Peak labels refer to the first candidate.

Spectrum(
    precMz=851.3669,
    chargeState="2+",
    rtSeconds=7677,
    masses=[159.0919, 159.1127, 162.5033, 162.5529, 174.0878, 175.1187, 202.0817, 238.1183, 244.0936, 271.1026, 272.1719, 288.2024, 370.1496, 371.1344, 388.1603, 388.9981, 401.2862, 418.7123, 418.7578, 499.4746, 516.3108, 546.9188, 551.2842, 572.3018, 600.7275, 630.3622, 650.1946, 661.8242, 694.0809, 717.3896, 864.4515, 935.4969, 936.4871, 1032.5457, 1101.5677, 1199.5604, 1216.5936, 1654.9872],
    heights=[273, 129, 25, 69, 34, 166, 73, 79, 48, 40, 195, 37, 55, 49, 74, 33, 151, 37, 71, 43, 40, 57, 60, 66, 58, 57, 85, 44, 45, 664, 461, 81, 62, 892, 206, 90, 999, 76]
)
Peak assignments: y1 at 175.1187 | y2 at 288.2024 | y3 at 401.2862 | y4 at 516.3108 | y5 at 630.3622 | y6 at 717.3896 | y7 at 864.4515 | y8 at 935.4969 | y9 at 1032.5457 | b2 at 202.0817 | b3 at 388.1603 | y10-98 at 1101.5677 | y10-98^2+ at 551.2842 | y11-98 at 1216.5936 | b3-18 at 370.1496 | b3-17 at 371.1344 | a2 at 174.0878 | imm(W) at 159.0919
Proposed peptides: {"NSWDS[Phospho]PAFSNDIIR": 0.99}
Formula: C71H105N20O27P
Precursor mass error: -0.2 ppm
Explained intensity: 76%
Bonds covered: 11 of 13
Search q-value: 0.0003
Residues whose order the peaks leave open: N1-S2, D4-S5

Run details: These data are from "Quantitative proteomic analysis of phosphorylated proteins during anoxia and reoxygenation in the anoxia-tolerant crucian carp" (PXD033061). Species of origin: Carassius carassius. Conditions of this sample: material: brain; extract: phosphopeptides (TiO2 enrichment). Peptides were generated by digestion with trypsin. Instrument: Q Exactive.